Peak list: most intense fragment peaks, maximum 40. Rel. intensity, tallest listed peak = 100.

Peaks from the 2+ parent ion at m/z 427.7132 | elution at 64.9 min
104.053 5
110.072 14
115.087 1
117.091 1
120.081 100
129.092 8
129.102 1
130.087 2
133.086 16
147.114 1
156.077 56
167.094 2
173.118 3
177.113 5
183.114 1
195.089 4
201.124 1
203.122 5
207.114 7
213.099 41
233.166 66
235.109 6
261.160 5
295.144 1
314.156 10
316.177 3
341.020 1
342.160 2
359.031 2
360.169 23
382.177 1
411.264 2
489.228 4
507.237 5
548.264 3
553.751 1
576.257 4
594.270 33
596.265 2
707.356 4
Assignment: FISFFGH (0.99)
Mods: none; Chemical formula: C44H55N9O9; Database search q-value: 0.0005; Protein: Glycerol-3-phosphate O-acyltransferase 2 (GPT2, P36148); Residues: 122-128; Species: Saccharomyces cerevisiae
Peaks accounted for:
110.07,imm. H
120.08,imm. F
156.08,y1
183.11,internal IS-H2O
195.09,y2-H2O
201.12,internal IS
207.11,internal SF-CO
213.10,y2
233.17,a2
235.11,internal SF
261.16,b2
295.14,internal FF
342.16,y3-H2O
360.17,y3
382.18,internal SFF
489.23,y4-H2O
507.24,y4
576.26,y5-H2O
594.27,y5
707.36,y6

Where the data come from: Sampled organism(s): Saccharomyces cerevisiae. Recorded for this sample: material: mitochondria; method: Orbitrap Exploris 480, DDA positive mode. Protein cleavage by trypsin.